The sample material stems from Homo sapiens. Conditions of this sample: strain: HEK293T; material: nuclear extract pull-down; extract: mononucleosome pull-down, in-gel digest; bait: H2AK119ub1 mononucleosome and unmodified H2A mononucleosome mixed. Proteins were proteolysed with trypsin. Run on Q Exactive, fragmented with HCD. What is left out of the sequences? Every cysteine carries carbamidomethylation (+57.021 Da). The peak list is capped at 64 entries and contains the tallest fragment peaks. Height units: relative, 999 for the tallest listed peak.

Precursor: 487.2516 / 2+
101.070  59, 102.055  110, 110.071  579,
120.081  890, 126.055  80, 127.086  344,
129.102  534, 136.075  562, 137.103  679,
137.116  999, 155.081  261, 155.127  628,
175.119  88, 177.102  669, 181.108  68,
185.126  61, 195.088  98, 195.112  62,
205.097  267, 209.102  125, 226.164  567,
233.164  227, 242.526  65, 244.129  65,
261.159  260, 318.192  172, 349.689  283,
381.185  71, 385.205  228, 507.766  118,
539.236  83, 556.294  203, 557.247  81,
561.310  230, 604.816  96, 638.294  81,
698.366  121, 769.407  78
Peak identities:
* 110.071 = immonium H
* 120.081 = immonium F
* 136.075 = immonium Y
* 137.116 = y1-H2O
* 155.127 = y1
* 177.102 = a2
* 181.108 = int(AH-CO)
* 195.088 = int(HG)
* 205.097 = b2
* 209.102 = int(AH)
* 244.129 = int(GSV)
* 318.192 = y2
* 349.689 = y6++
* 381.185 = int(HGSV)
* 385.205 = y7++
* 539.236 = b6-H2O
* 557.247 = b6
* 561.310 = y5
* 638.294 = b7-H2O
* 698.366 = y6
* 769.407 = y7
Peptide: GFAHGSVYK[Label:13C(6)15N(2)]
How sure: very high
PTMs: a heavy SILAC label on K9
Calculated mass: 972.4909 Da
Error: -2.3 ppm
Matched intensity: 63%
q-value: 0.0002
Species: Homo sapiens